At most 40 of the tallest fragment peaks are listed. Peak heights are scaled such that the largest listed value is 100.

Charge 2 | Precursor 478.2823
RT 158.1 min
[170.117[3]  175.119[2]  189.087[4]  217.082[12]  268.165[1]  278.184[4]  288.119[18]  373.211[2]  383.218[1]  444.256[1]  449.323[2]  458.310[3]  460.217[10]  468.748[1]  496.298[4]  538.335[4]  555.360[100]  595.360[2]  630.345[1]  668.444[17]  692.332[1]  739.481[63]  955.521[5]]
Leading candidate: SEALPAVLR (secure)
Mods: none
Calculated mass: 954.5498 Da
Mass error: +0.2 ppm
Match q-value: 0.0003
Source protein: LrgB-like protein (LOC112281262, A9SZW4)
Protein positions: 133-141
Taxon: Physcomitrium patens
Precursor neutral mass: 954.550 Da
Order taken from the database: S1-E2, A6-L8
Annotation: 175.119 -> y1; 458.310 -> y4; 555.360 -> y5; 278.184 -> y5^2; 668.444 -> y6; 739.481 -> y7; 217.082 -> b2; 288.119 -> b3; 538.335 -> y5-NH3; 189.087 -> a2; 268.165 -> internal PAV

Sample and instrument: The biological material was derived from Physcomitrium patens. The proteins were cleaved with trypsin. What were the spectra measured on? LTQ Orbitrap Velos.